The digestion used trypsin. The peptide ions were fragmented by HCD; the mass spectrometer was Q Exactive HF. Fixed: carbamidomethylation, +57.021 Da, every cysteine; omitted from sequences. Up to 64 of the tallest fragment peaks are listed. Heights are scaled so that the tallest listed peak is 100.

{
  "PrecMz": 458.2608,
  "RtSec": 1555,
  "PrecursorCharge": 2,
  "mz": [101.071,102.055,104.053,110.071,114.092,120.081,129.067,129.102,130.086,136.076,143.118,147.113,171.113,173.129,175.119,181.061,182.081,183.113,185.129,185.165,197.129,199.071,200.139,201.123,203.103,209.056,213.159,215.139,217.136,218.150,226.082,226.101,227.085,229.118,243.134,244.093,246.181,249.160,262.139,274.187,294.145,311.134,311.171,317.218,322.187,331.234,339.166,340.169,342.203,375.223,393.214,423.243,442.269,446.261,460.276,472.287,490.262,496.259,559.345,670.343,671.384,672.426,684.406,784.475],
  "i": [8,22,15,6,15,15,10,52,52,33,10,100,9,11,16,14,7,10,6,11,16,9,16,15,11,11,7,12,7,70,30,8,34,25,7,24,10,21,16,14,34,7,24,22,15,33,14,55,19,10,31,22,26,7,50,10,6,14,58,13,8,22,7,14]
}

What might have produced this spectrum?
QDIIEAVK
Est. probability: 98%

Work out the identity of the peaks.
101.071 -> a1, 102.055 -> immonium E, 129.102 -> y1-H2O, 130.086 -> y1-NH3, 147.113 -> y1, 226.082 -> b2-H2O, 244.093 -> b2, 246.181 -> y2, 317.218 -> y3, 339.166 -> b3-H2O, 342.203 -> internal DII, 446.261 -> y4, 559.345 -> y5, 670.343 -> b6, 672.426 -> y6